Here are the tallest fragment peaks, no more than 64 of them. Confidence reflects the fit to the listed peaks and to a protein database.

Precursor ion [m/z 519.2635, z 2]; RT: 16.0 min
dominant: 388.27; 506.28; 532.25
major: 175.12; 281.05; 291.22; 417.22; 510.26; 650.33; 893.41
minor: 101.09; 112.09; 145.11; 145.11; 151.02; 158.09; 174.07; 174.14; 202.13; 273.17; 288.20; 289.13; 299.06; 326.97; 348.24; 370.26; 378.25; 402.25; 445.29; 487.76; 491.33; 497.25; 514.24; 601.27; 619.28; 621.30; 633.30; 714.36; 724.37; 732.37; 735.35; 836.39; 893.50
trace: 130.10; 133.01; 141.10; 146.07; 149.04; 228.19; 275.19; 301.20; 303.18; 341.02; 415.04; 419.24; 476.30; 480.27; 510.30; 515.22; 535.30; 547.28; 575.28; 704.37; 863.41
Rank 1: [iTRAQ4plex]-GTNDSLMR
Confidence: confident, 99%
Modifications: an iTRAQ 4-plex tag on the N-terminus; Formula: C38[13C]3H72N13[15N]O15S; Calculated mass: 1036.5093 Da; From protein: Desmin (DES, P17661); Protein positions: 340-347; Species: Homo sapiens
Annotation: 112.09 is Imm-R-NH3 | 158.09 is y1-NH3 | 174.14 is a1 | 175.12 is y1 | 202.13 is b1 | 275.19 is a2 | 289.13 is y2-NH3 | 303.18 is b2 | 417.22 is b3 | 419.24 is y3 | 506.28 is y4 | 510.26 is prec-H2O(2+) | 514.24 is b4-H2O | 515.22 is b4-NH3 | 532.25 is b4 | 601.27 is b5-H2O | 619.28 is b5 | 621.30 is y5 | 704.37 is a6 | 714.36 is b6-H2O | 732.37 is b6 | 735.35 is y6 | 836.39 is y7 | 863.41 is b7

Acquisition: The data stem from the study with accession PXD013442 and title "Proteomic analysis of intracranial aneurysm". The material is from Homo sapiens. Recorded for this sample: material: brain vessel tissue; groups in itraq mix: control and three intracranial aneurysm subgroups (pooled). Proteins were proteolysed with trypsin. Tandem mass spectra were obtained on LTQ Orbitrap by means of HCD fragmentation.